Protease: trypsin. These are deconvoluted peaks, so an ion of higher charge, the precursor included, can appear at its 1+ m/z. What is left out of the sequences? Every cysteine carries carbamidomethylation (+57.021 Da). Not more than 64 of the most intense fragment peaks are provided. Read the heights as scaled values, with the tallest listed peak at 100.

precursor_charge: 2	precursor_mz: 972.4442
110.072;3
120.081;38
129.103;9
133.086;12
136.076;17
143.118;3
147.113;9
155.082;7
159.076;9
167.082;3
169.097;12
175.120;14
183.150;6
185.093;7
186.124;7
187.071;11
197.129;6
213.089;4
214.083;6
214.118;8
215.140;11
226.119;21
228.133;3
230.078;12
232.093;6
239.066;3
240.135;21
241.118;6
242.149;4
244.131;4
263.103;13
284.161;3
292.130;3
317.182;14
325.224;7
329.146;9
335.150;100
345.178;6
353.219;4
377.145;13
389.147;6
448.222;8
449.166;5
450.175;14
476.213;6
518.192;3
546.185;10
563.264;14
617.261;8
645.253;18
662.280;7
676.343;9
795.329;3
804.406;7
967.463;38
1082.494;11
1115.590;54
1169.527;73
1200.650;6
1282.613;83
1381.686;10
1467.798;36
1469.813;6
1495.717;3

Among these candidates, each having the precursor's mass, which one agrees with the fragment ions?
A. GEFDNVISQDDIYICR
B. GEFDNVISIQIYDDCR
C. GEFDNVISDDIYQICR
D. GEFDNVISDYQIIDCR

D, peptide GEFDNVISDYQIIDCR.

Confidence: very strong, 99%
Fragment assignments:
120.08 → imm F
136.08 → imm Y
159.08 → a2
175.12 → y1
186.12 → internal-NV-CO
187.07 → b2
214.12 → internal-NV
230.08 → internal-DN
242.15 → internal-QI
263.10 → internal-FD
292.13 → internal-YQ
329.15 → internal-DNV
335.15 → y2
377.15 → internal-FDN
389.15 → internal-IDC
449.17 → b4
450.18 → y3
476.21 → internal-FDNV
546.19 → b5-NH3
563.26 → y4
645.25 → b6-NH3
662.28 → b6
676.34 → y5
804.41 → y6
967.46 → y7
1082.49 → y8
1169.53 → y9
1282.61 → y10
1381.69 → y11
1495.72 → y12